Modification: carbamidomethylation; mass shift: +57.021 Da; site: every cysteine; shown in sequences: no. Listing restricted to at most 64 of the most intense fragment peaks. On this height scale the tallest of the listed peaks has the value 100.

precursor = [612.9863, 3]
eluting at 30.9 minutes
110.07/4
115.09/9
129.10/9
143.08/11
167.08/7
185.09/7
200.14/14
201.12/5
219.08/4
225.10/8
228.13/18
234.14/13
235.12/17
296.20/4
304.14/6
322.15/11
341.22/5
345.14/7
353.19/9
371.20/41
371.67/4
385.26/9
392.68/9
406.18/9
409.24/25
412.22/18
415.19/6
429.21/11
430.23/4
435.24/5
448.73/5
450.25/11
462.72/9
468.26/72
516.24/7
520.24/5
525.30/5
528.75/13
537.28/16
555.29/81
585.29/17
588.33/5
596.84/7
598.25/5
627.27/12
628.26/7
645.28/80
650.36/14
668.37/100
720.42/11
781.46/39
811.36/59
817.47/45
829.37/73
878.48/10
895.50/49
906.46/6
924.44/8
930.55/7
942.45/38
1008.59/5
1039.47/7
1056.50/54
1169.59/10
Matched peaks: 110.07: Imm-H, 129.10: y1-H2O, 167.08: int PS-H2O, 185.09: int PS, 200.14: int LN-CO, 201.12: int SL, 225.10: int HS, 228.13: int LN, 234.14: y2, 235.12: int PH, 304.14: int SPH-H2O, 322.15: int SPH, 341.22: int LNL, 353.19: y3-H2O, 371.20: y3, 371.67: b7++, 406.18: b8-H2O++, 412.22: int PSLN, 415.19: b8++, 429.21: b4, 435.24: int LSPH, 450.25: y4-H2O, 462.72: b9-H2O++, 468.26: y4, 516.24: b5, 525.30: int PSLNL, 528.75: b10++, 537.28: y5-H2O, 555.29: y5, 585.29: b11++, 588.33: y11-NH3++, 596.84: y11++, 627.27: b6-H2O, 628.26: b6-NH3, 645.28: b6, 650.36: y6-H2O, 668.37: y6, 781.46: y7, 811.36: b8-H2O, 829.37: b8, 878.48: y8-NH3, 895.50: y8, 924.44: b9-H2O, 942.45: b9, 1008.59: y9, 1039.47: b10-NH3, 1056.50: b10, 1169.59: b11
Suggested sequence: KGQDSEPSLNLLSPHSK
Reliability: confident
Formula: C78H129N23O28 | Calculated mass: 1835.9377 Da | Intensity explained: 86% | Observed mass: 1835.937 Da

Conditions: Fragmented using HCD. Sample: chemically synthesised peptides.